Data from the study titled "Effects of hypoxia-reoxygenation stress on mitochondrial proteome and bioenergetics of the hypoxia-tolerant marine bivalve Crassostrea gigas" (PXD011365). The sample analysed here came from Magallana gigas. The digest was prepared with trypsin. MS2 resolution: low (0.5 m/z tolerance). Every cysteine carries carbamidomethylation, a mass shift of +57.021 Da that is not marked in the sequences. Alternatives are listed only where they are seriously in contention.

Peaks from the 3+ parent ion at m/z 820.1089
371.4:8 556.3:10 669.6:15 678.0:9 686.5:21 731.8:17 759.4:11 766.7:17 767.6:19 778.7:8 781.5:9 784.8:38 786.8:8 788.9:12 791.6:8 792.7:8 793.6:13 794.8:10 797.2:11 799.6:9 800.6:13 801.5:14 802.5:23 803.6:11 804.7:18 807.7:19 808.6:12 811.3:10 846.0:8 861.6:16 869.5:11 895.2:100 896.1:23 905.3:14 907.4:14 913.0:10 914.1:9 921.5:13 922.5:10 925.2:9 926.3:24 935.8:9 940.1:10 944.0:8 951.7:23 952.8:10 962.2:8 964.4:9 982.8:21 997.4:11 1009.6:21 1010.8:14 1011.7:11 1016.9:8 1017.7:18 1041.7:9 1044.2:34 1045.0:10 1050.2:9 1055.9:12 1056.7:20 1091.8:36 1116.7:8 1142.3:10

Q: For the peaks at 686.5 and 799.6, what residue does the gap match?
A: The match is leucine or isoleucine (L/I): gap 113.1, residue mass 113.1.

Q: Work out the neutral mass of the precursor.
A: Neutral mass = 3 × (m/z − 1.00728) = 2457.305 Da.

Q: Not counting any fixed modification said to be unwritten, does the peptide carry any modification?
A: No reportable modification.

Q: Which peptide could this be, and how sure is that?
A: LYAFLEMEKPLNPLLASFFSK [99%]

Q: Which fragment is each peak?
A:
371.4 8 unknown
556.3 10 unknown
669.6 15 unknown
678.0 9 unknown
686.5 21 y6
731.8 17 y13^2+
759.4 11 unknown
766.7 17 unknown
767.6 19 unknown
778.7 8 unknown
781.5 9 unknown
784.8 38 unknown
786.8 8 unknown
788.9 12 unknown
791.6 8 unknown
792.7 8 unknown
793.6 13 unknown
794.8 10 unknown
797.2 11 unknown
799.6 9 y7
800.6 13 unknown
801.5 14 unknown
802.5 23 unknown
803.6 11 unknown
804.7 18 unknown
807.7 19 unknown
808.6 12 unknown
811.3 10 unknown
846.0 8 unknown
861.6 16 y15^2+
869.5 11 unknown
895.2 100 unknown
896.1 23 unknown
905.3 14 unknown
907.4 14 unknown
913.0 10 unknown
914.1 9 unknown
921.5 13 unknown
922.5 10 unknown
925.2 9 unknown
926.3 24 y16^2+
935.8 9 unknown
940.1 10 unknown
944.0 8 unknown
951.7 23 unknown
952.8 10 unknown
962.2 8 unknown
964.4 9 unknown
982.8 21 y17^2+
997.4 11 b8
1009.6 21 y9
1010.8 14 y9 13C
1011.7 11 unknown
1016.9 8 unknown
1017.7 18 unknown
1041.7 9 unknown
1044.2 34 unknown
1045.0 10 unknown
1050.2 9 unknown
1055.9 12 unknown
1056.7 20 unknown
1091.8 36 y19^2+
1116.7 8 unknown
1142.3 10 unknown

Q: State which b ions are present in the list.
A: b8.

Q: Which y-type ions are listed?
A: y6, y7, y9, y13, y15, y16, y17 and y19.